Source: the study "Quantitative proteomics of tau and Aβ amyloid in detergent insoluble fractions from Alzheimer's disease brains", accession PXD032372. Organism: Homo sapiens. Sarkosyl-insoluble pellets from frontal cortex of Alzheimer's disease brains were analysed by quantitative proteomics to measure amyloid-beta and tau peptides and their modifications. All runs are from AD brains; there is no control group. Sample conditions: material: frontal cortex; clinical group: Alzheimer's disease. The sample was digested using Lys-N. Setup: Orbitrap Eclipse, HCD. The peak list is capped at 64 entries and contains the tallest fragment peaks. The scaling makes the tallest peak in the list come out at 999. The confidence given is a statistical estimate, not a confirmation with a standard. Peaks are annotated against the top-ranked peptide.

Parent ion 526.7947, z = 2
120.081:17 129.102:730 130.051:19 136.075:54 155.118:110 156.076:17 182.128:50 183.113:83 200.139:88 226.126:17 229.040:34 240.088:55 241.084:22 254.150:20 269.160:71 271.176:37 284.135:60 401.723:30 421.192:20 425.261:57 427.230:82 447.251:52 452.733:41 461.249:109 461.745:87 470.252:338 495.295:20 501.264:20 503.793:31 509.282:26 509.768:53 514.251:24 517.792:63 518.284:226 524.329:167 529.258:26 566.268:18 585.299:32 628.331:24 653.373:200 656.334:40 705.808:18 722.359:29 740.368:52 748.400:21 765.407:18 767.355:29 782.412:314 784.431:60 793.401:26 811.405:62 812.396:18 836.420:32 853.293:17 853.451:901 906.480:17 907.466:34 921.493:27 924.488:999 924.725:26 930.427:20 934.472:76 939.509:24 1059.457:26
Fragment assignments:
182.13: b2-H2O
183.11: b2-NH3
200.14: b2
254.15: b3-NH3
269.16: y2
271.18: b3
425.26: y3
427.23: y7^2+
452.73: b8-NH3^2+
461.25: b8^2+
501.26: a5
517.79: parent-H2O^2+
518.28: parent-NH3^2+
524.33: y4
529.26: b5
628.33: b6
653.37: y5
782.41: y6
784.43: b7
836.42: y7-NH3
853.45: y7
906.48: y8-H2O
907.47: y8-NH3
921.49: b8
924.49: y8
ID: KAAEEVRHL
Estimated confidence: near certain, 99%
Chemical formula: C45H77N15O14 | Theoretical neutral mass: 1051.5774 Da | Matched intensity: 61% | Backbone bonds with an ion: 8 of 8 | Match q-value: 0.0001 | Protein: Acyl-CoA-binding protein (DBI, P07108) | Residues: 8-16 | Taxon: Homo sapiens | Residues whose order the peaks leave open: none